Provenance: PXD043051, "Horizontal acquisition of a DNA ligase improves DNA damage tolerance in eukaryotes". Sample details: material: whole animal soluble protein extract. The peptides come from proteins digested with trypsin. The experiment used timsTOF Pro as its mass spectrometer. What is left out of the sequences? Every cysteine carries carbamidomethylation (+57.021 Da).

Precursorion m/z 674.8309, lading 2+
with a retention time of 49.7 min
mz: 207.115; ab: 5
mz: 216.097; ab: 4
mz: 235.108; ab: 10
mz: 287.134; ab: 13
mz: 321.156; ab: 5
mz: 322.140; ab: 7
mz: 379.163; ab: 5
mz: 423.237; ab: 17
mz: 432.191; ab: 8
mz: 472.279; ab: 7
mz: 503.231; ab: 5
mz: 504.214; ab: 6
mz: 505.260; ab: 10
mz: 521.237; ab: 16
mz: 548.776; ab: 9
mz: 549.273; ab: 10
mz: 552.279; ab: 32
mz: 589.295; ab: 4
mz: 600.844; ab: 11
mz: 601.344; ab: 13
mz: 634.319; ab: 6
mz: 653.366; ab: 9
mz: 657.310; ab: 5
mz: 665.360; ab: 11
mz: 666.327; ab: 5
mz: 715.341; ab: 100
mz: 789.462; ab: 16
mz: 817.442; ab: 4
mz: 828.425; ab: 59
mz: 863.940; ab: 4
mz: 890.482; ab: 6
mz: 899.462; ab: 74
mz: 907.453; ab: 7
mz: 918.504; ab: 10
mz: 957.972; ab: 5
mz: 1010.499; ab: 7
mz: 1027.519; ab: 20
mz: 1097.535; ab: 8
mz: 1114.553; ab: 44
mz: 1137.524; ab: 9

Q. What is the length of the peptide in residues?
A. It contains 11 residues.

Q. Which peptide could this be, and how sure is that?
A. AYSQALYEFTR
Assignment confidence: 0.99

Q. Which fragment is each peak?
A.
- a2+, 207.115
- int. SQ, 216.097
- b2+, 235.108
- int. SQA, 287.134
- b3+, 322.140
- int. YSQ, 379.163
- y3+, 423.237
- b4-H2O+, 432.191
- b5-NH3+, 504.214
- y8-H2O++, 505.260
- b5+, 521.237
- y9-H2O++, 548.776
- y9-H2O++ isotope, 549.273
- y4+, 552.279
- b6+, 634.319
- y5+, 715.341
- y6+, 828.425
- y7+, 899.462
- y8-NH3+, 1010.499
- y8+, 1027.519
- y9-NH3+, 1097.535
- y9+, 1114.553